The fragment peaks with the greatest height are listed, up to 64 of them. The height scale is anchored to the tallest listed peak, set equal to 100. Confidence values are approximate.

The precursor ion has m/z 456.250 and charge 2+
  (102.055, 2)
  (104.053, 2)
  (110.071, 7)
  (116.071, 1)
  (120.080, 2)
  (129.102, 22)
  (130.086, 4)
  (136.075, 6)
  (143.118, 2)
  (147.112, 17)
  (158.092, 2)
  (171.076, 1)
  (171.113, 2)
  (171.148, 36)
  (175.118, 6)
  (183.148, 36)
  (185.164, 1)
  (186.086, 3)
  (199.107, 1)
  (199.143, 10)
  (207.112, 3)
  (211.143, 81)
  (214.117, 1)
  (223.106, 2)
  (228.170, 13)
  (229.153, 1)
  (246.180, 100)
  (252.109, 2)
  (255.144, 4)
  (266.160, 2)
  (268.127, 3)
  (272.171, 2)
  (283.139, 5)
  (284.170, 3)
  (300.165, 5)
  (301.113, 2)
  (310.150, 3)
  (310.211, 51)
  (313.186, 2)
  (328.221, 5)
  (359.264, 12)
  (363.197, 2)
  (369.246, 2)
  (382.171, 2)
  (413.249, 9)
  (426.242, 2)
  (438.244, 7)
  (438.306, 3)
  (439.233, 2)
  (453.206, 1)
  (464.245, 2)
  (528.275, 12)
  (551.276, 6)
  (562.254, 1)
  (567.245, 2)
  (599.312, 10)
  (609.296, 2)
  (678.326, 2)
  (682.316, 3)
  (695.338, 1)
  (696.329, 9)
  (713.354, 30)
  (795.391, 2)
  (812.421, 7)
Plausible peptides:
1. VVNADLH(ox)K | 70%
Peak assignments:
immonium H 110.071
y1-H2O 129.102
y1-NH3 130.086
y1 147.112
a2 171.148
b2 199.143
y2-NH3 283.139
y2 300.165
int(NAD) 301.113
b3 313.186
int(DLH(ox)) 382.171
y3 413.249
int(ADLH(ox)) 453.206
y4 528.275
y5 599.312
y6-H2O 695.338
y6-NH3 696.329
y6 713.354
y7-NH3 795.391
y7 812.421

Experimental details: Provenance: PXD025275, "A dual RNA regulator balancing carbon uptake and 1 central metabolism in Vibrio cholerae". The biological source of the sample is Vibrio cholerae O1 biovar El Tor str. N16961. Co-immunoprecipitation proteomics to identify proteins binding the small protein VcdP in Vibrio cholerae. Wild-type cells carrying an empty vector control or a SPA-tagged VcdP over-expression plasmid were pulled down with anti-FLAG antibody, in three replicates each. Conditions of this sample: material: cell lysate immunoprecipitate; genotype: wild type with SPA-tagged vcdP over-expression plasmid; treatment: anti-FLAG pull-down; medium: LB; time: mid-log phase. Proteolysis: trypsin. Instrument used: Q Exactive Plus. Fragmentation used: HCD.